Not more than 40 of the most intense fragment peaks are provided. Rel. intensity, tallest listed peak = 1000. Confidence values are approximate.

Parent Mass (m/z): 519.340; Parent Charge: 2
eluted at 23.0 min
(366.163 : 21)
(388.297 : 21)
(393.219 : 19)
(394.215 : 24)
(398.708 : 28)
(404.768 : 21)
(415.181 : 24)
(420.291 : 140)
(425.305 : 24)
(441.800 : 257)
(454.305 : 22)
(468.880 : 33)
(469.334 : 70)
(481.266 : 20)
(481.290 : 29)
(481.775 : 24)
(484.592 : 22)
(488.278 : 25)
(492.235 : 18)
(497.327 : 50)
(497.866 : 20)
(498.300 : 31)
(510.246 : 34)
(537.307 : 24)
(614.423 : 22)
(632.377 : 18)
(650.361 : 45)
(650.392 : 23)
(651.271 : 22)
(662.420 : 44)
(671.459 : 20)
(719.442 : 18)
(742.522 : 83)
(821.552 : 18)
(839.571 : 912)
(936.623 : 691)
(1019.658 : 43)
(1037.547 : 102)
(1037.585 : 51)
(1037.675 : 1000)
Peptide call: TPIQPLLKK
Reliability: 0.80
Measured neutral mass: 1036.665 Da
What each peak is: 388.297 is y3; 420.291 is y7^2; 537.307 is b5; 632.377 is b6-H2O; 650.392 is b6; 839.571 is y7; 936.623 is y8; 1037.675 is prec

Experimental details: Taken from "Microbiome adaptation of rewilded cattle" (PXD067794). Organism: Bos taurus. Experimental condition: material: feces; setting: rewilded free-ranging herd, forest and coastal foraging; extract: microbial cell protein, in-gel tryptic digest. The proteins underwent trypsin digestion. Data acquired on timsTOF Pro.